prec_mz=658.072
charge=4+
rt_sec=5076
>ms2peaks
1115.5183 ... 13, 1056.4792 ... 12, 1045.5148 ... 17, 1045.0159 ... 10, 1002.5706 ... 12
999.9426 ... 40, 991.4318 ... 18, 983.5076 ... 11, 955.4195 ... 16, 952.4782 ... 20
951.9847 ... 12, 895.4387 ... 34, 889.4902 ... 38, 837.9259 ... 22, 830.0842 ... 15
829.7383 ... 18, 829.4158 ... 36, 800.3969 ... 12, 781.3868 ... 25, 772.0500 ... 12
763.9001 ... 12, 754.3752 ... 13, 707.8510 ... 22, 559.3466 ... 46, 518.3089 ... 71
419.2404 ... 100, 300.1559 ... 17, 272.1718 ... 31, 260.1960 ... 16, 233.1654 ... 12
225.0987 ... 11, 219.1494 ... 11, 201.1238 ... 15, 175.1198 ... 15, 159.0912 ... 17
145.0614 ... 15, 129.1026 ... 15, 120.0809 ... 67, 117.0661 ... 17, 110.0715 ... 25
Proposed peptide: GSTASHWLDLFC(+57.02)DHLGSNLVFPR
Posterior probability: 99%
Not ruled out: none close
PTMs: carbamidomethylation on C12; Theoretical neutral mass: 2628.2543 Da; Cleavages seen: 14 of 22; Order taken from the database: G1-S2, T3-H6, C12-H14, G16-N18
Fragment annotation:
| m/z | ion |
|---|---|
| 110.0715 | imm(H) |
| 117.0661 | a2 |
| 120.0809 | imm(F) |
| 145.0614 | b2 |
| 159.0912 | imm(W) |
| 175.1198 | y1 |
| 225.0987 | SH internal |
| 272.1718 | y2 |
| 419.2404 | y3 |
| 518.3089 | y4 |
| 707.8510 | y12²⁺ |
| 781.3868 | y13²⁺ |
| 829.4158 | y14-NH3²⁺ |
| 837.9259 | y14²⁺ |
| 889.4902 | y8 |
| 895.4387 | y15²⁺ |
| 951.9847 | y16²⁺ |
| 952.4782 | y16²⁺ M+1 |
| 955.4195 | b9 |
| 991.4318 | b18-NH3²⁺ |
| 999.9426 | b18²⁺ |
| 1002.5706 | y9 |
| 1045.0159 | y17²⁺ |
| 1045.5148 | y17²⁺ M+1 |
| 1056.4792 | b19²⁺ |

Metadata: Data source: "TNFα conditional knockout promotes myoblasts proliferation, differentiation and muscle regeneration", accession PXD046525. Biological source: Mus musculus. Recorded for this sample: material: primary myoblasts; genotype: floxed control (Tnf flox); time: 2 days differentiation; extract: nuclear protein fraction. Proteolytic enzyme: trypsin. Which instrument and fragmentation? Orbitrap Exploris 480 and HCD.